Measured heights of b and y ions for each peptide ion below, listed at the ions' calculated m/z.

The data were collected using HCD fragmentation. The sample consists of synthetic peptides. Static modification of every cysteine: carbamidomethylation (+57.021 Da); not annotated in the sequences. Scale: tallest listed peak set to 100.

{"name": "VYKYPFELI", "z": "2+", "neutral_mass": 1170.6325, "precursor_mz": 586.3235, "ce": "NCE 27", "peaks": [[132.102, 46, "y(1)"], [245.186, 61, "y(2)"], [263.139, 24, "b(2)"], [374.229, 2, "y(3)"], [391.234, 6, "b(3)"], [399.713, 3, "b(6)²⁺"], [464.234, 28, "b(7)²⁺"], [520.776, 9, "b(8)²⁺"], [536.789, 2, "y(8)²⁺"], [554.297, 26, "b(4)"], [618.350, 34, "y(5)"], [651.350, 4, "b(5)"], [781.413, 22, "y(6)"], [798.419, 13, "b(6)"], [909.508, 88, "y(7)"], [927.461, 100, "b(7)"], [1040.545, 33, "b(8)"], [1072.571, 42, "y(8)"]]}

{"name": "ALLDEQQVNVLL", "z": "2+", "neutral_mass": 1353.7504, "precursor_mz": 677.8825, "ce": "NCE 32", "peaks": [[132.102, 22, "y(1)"], [185.128, 54, "b(2)"], [245.186, 100, "y(2)"], [298.213, 20, "b(3)"], [413.239, 12, "b(4)"], [542.282, 13, "b(5)"], [670.341, 30, "b(6)"], [798.399, 76, "b(7)"], [897.468, 69, "b(8)"], [1011.511, 90, "b(9)"], [1110.579, 86, "b(10)"]]}

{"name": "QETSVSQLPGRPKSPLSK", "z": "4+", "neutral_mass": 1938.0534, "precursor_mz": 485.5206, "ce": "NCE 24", "peaks": [[147.113, 1, "y(1)"], [234.145, 1, "y(2)"], [258.108, 1, "b(2)"], [266.160, 1, "y(5)²⁺"], [356.217, 13, "y(10)³⁺"], [359.156, 1, "b(3)"], [393.912, 2, "y(11)³⁺"], [436.598, 1, "y(12)³⁺"], [444.282, 1, "y(4)"], [446.188, 2, "b(4)"], [465.609, 7, "y(13)³⁺"], [485.296, 97, "y(9)²⁺"], [498.631, 3, "y(14)³⁺"], [527.642, 3, "y(15)³⁺"], [531.314, 1, "y(5)"], [533.822, 100, "y(10)²⁺"], [545.257, 5, "b(5)"], [561.325, 5, "y(16)³⁺"], [590.364, 15, "y(11)²⁺"], [632.289, 1, "b(6)"], [654.393, 5, "y(12)²⁺"], [697.909, 7, "y(13)²⁺"], [747.444, 1, "y(14)²⁺"], [760.347, 6, "b(7)"], [873.431, 1, "b(8)"]]}

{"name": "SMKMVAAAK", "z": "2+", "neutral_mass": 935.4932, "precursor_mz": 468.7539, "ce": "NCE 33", "peaks": [[147.113, 98, "y(1)"], [218.150, 29, "y(2)"], [219.080, 11, "b(2)"], [289.187, 20, "y(3)"], [359.718, 36, "y(7)²⁺"], [360.224, 43, "y(4)"], [425.238, 16, "y(8)²⁺"], [459.293, 37, "y(5)"], [478.215, 17, "b(4)"], [577.284, 6, "b(5)"], [590.333, 100, "y(6)"], [648.321, 12, "b(6)"], [718.428, 90, "y(7)"]]}

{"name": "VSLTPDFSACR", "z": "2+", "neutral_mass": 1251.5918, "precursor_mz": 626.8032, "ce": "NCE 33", "peaks": [[175.119, 4, "y(1)"], [187.108, 13, "b(2)"], [300.192, 4, "b(3)"], [320.647, 1, "y(5)²⁺"], [335.150, 1, "y(2)"], [401.239, 11, "b(4)"], [406.187, 3, "y(3)"], [426.687, 26, "y(7)²⁺"], [477.211, 6, "y(8)²⁺"], [493.219, 7, "y(4)"], [640.287, 27, "y(5)"], [755.314, 10, "y(6)"], [852.367, 100, "y(7)"], [953.415, 17, "y(8)"], [1066.499, 6, "y(9)"], [1153.531, 5, "y(10)"]]}

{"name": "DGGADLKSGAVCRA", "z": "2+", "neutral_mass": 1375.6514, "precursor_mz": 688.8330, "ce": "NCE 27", "peaks": [[173.056, 2, "b(2)"], [230.077, 15, "b(3)"], [246.156, 3, "y(2)"], [301.114, 13, "b(4)"], [406.187, 8, "y(3)"], [416.141, 40, "b(5)"], [424.724, 9, "y(8)²⁺"], [481.266, 31, "y(9)²⁺"], [505.255, 8, "y(4)"], [529.225, 22, "b(6)"], [538.779, 20, "y(10)²⁺"], [574.298, 9, "y(11)²⁺"], [576.292, 5, "y(5)"], [602.809, 14, "y(12)²⁺"], [631.320, 91, "y(13)²⁺"], [633.314, 30, "y(6)"], [644.309, 13, "b(13)²⁺"], [657.320, 6, "b(7)"], [720.346, 100, "y(7)"], [744.352, 12, "b(8)"], [848.441, 46, "y(8)"], [872.411, 3, "b(10)"], [961.525, 24, "y(9)"], [971.479, 4, "b(11)"], [1076.552, 10, "y(10)"]]}

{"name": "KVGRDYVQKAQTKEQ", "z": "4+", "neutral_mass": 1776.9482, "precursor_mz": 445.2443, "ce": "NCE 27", "peaks": [[147.076, 18, "y(1)"], [228.171, 1, "b(2)"], [276.119, 2, "y(2)"], [278.664, 3, "b(5)²⁺"], [317.164, 1, "y(5)²⁺"], [352.682, 2, "y(6)²⁺"], [353.865, 1, "y(9)³⁺"], [358.873, 1, "b(9)³⁺"], [360.195, 1, "b(6)²⁺"], [382.552, 4, "b(10)³⁺"], [404.214, 4, "y(3)"], [408.219, 1, "y(10)³⁺"], [409.730, 4, "b(7)²⁺"], [416.730, 4, "y(7)²⁺"], [425.239, 2, "b(11)³⁺"], [458.921, 4, "b(12)³⁺"], [473.759, 8, "b(8)²⁺"], [480.759, 3, "y(8)²⁺"], [501.619, 3, "b(13)³⁺"], [505.262, 14, "y(4)"], [517.602, 49, "y(13)³⁺"], [530.293, 4, "y(9)²⁺"], [537.806, 4, "b(9)²⁺"], [544.634, 12, "b(14)³⁺"], [550.625, 100, "y(14)³⁺"], [556.320, 2, "b(5)"], [573.325, 2, "b(10)²⁺"], [611.825, 5, "y(10)²⁺"], [633.320, 7, "y(5)"], [669.338, 1, "y(11)²⁺"], [687.878, 6, "b(12)²⁺"], [704.357, 9, "y(6)"], [751.926, 1, "b(13)²⁺"], [832.452, 3, "y(7)"], [946.510, 3, "b(8)"]]}

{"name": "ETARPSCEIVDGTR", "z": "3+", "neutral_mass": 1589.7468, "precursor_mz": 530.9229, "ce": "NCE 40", "peaks": [[175.119, 71, "y(1)"], [231.098, 17, "b(2)"], [333.188, 100, "y(3)"], [448.215, 63, "y(4)"], [547.283, 81, "y(5)"], [660.367, 27, "y(6)"], [680.836, 15, "y(12)²⁺"], [731.359, 3, "y(13)²⁺"], [789.410, 11, "y(7)"], [802.351, 4, "b(7)"], [931.394, 32, "b(8)"], [1133.526, 3, "y(10)"]]}

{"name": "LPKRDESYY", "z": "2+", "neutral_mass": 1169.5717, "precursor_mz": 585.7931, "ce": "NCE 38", "peaks": [[182.081, 87, "y(1)"], [211.144, 8, "b(2)"], [345.145, 24, "y(2)"], [413.725, 10, "b(7)²⁺"], [495.256, 6, "b(8)²⁺"], [495.340, 4, "b(4)"], [529.251, 41, "y(8)²⁺"], [610.367, 16, "b(5)"], [739.410, 19, "b(6)"], [826.442, 28, "b(7)"], [832.347, 19, "y(6)"], [960.442, 50, "y(7)"], [989.505, 17, "b(8)"], [1057.495, 100, "y(8)"]]}

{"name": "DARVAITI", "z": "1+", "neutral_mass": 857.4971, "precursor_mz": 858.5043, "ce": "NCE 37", "peaks": [[187.071, 28, "b(2)"], [233.150, 17, "y(2)"], [343.172, 49, "b(3)"], [513.278, 21, "b(5)"], [626.362, 22, "b(6)"], [743.477, 100, "y(7)"]]}

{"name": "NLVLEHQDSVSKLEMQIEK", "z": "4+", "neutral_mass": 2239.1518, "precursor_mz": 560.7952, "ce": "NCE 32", "peaks": [[147.113, 58, "y(1)"], [228.134, 42, "b(2)"], [276.155, 11, "y(2)"], [327.203, 14, "b(3)"], [389.239, 11, "y(3)"], [509.784, 9, "y(8)²⁺"], [517.298, 10, "y(4)"], [553.300, 16, "y(9)²⁺"], [557.951, 32, "y(14)³⁺"], [600.965, 10, "y(15)³⁺"], [602.834, 4, "y(10)²⁺"], [638.659, 100, "y(16)³⁺"], [646.350, 21, "y(11)²⁺"], [648.339, 24, "y(5)"], [671.682, 69, "y(17)³⁺"], [703.863, 16, "y(12)²⁺"], [706.388, 15, "b(6)"], [732.396, 4, "b(13)²⁺"], [767.893, 18, "y(13)²⁺"], [777.381, 35, "y(6)"], [836.422, 39, "y(14)²⁺"], [890.465, 42, "y(7)"], [900.943, 16, "y(15)²⁺"], [957.485, 5, "y(16)²⁺"], [1018.560, 5, "y(8)"], [1105.592, 11, "y(9)"]]}